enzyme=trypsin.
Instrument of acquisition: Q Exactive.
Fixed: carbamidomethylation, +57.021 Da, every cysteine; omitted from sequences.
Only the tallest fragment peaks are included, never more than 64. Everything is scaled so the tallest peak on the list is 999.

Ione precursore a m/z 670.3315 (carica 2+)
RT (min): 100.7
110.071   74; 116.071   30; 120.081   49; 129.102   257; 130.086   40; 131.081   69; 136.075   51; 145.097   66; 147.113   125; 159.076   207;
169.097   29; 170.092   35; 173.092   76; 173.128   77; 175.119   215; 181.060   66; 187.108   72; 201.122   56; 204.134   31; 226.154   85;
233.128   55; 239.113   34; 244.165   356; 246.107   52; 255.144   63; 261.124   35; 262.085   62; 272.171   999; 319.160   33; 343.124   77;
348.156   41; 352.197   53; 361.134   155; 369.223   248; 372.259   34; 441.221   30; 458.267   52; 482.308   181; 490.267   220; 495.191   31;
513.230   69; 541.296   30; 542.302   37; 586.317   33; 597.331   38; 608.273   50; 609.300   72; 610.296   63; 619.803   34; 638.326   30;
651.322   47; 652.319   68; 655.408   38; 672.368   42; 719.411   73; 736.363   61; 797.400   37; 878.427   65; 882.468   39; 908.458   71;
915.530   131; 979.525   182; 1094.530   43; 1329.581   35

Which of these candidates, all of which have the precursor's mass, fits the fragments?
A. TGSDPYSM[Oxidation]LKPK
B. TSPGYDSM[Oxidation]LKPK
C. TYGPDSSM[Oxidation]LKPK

Best fit: A
Per candidate, the matched b and y ions number 11 for A, 5 for B and 5 for C.

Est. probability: 99%
Identified fragments: y_1-H2O = 129.102 | y_1-NH3 = 130.086 | a_2 = 131.081 | Y immonium = 136.075 | y_1 = 147.113 | b_2 = 159.076 | y_2-H2O = 226.154 | y_2 = 244.165 | b_3 = 246.107 | b_4-H2O = 343.124 | int. PYS = 348.156 | b_4 = 361.134 | y_3 = 372.259 | y_8-CH4SO 2+ = 458.267 | y_8 2+ = 490.267 | int. PYSM[Oxidation] = 495.191 | int. PYSM[Oxidation]L = 608.273 | y_11 2+ = 619.803 | precursor-CH4SO 2+ = 638.326 | y_6-CH4SO = 655.408 | y_6 = 719.411 | int. PYSM[Oxidation]LK = 736.363 | y_7 = 882.468 | y_8-CH4SO = 915.530 | y_8 = 979.525